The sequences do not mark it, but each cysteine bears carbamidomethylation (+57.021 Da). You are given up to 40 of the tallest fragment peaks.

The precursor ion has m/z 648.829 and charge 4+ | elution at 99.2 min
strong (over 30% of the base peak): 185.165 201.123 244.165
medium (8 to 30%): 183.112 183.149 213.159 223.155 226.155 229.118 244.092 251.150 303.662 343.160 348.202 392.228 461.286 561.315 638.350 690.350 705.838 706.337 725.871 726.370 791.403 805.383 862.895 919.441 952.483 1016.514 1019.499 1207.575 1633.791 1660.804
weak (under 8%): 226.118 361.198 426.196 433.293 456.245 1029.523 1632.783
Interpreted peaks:
m/z 185.165: a2
m/z 213.159: b2
m/z 244.092: DGA internal
m/z 343.160: DGAV internal
m/z 361.198: y2
m/z 456.245: b5
m/z 561.315: y4
m/z 638.350: b7-H2O
m/z 690.350: y5
m/z 705.838: y12++
m/z 706.337: y12++ M+1
m/z 791.403: y6
m/z 805.383: y14++
m/z 862.895: y15++
m/z 919.441: y16++
m/z 1016.514: y8
m/z 1019.499: y18++
Top candidate: VLDGAVTVLDAQSGVEPQTETVWR with a sodium ion in place of a proton (+21.982 Da); the site is not settled - highly likely, 90%
Protein: Elongation factor G (fusA, Q8DVV4)
Taxon: Streptococcus mutans

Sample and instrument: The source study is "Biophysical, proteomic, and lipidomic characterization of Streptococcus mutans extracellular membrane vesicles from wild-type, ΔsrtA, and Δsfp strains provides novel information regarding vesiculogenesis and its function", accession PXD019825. The sample was obtained from Streptococcus mutans serotype C. Conditions of this sample: material: cytoplasmic membrane; medium: Terleckyj defined medium; genotype: wild type. Protease: trypsin. Instrument | Q Exactive HF.